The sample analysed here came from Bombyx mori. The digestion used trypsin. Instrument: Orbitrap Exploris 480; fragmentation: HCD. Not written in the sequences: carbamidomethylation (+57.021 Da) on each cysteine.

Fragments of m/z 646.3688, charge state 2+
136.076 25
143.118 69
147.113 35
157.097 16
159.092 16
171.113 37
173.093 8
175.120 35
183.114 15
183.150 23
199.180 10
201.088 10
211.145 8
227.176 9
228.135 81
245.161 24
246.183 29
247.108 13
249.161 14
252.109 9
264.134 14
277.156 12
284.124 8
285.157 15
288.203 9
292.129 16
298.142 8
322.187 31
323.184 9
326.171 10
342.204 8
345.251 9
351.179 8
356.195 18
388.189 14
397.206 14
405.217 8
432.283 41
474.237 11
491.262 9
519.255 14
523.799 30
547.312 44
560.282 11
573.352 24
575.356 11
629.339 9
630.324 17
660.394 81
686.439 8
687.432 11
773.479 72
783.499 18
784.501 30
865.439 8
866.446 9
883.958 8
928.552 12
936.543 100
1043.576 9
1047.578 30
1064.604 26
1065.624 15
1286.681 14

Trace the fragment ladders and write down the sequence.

The precursor has m/z 646.3688 and charge 2+, which gives a neutral mass of 1290.723 Da.

y series, read from the C-terminus, starting from water plus a proton (19.018):
y1 147.113: +128.095 = K
y2 246.183: +99.070 = V
y3 345.251: +99.068 = V
y4 432.283: +87.032 = S
y5 547.312: +115.029 = D
y6 660.394: +113.082 = L/I
y7 773.479: +113.085 = L/I
y8 936.543: +163.064 = Y
y9 1064.604: +128.061 = Q
Subtracting the last y ion from MH+: 227.13 = a gap consistent with A + R, or L/I + N, or Q + V

b series | from N-terminus | start H+ (1.007):
b ion 228.135: +227.128 = a gap consistent with A + R, or L/I + N, or Q + V
b ion 356.195: +128.060 = Q
b ion 519.255: +163.060 = Y

Putting the steps together: [227.128 Da]QYLLDSVVK. This is not a full sequence. Leu and Ile weigh the same, so both are written L.

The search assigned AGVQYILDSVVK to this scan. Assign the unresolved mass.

The gap of 227.128 is AGV, calculated 227.127.
Peptide mass: 1290.718 Da (calculated).

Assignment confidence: near certain
Identified fragments:
mz,ion
136.08,immonium Y
147.11,y1
157.10,GV internal
199.18,IL-CO internal
227.18,IL internal
228.14,b3
246.18,y2
249.16,YI-CO internal
264.13,QY-CO internal
277.16,YI internal
285.16,GVQ internal
292.13,QY internal
322.19,y6-NH3++
342.20,ILD internal
345.25,y3
356.20,b4
405.22,QYI internal
432.28,y4
491.26,a5
519.26,b5
523.80,y9-H2O++
547.31,y5
660.39,y6
773.48,y7
936.54,y8
1047.58,y9-NH3
1064.60,y9